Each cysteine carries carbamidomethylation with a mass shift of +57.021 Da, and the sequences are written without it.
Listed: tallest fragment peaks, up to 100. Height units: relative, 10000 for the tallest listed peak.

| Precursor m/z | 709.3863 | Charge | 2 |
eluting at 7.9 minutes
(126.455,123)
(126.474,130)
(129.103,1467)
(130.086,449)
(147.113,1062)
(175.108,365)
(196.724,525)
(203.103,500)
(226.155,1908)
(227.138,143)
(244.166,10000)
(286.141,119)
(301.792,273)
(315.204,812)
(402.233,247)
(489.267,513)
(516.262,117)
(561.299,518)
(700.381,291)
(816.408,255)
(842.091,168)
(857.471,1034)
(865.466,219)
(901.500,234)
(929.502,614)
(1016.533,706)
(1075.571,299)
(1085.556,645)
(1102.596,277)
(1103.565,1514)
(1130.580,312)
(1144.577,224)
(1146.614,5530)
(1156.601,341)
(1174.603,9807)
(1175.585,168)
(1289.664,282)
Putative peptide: TTTTRPASISSAPK
Match confidence: 0.99
PTMs: none
Mass error: +0.6 ppm
Backbone bonds with an ion: 8 of 13
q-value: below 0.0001
Protein match: Uncharacterized protein (SMACR_03465, A0A8S8ZXP4)
Taxon: Sordaria macrospora
Marked peaks: 147.113 = y1 | 244.166 = y2 | 315.204 = y3 | 402.233 = y4 | 489.267 = y5 | 857.471 = y9 | 203.103 = b2 | 561.299 = b5 | 816.408 = b8 | 929.502 = b9 | 1016.533 = b10 | 1103.565 = b11 | 1174.603 = b12 | 129.103 = y1-H2O | 130.086 = y1-NH3 | 226.155 = y2-H2O | 227.138 = y2-NH3 | 286.141 = b3-H2O | 1085.556 = b11-H2O | 1156.601 = b12-H2O | 175.108 = a2 | 1075.571 = a11 | 1146.614 = a12 | 700.381 = precursor-H2O++

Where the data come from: The analysed material came from Sordaria macrospora. Sample conditions: strain: R19027 (wild type); genotype: wild type; genome: PRJNA391581; material: mycelium; time: 7 days; medium: BMM liquid medium; method: trypsin digestion, pH 8. Proteolysis was carried out with trypsin.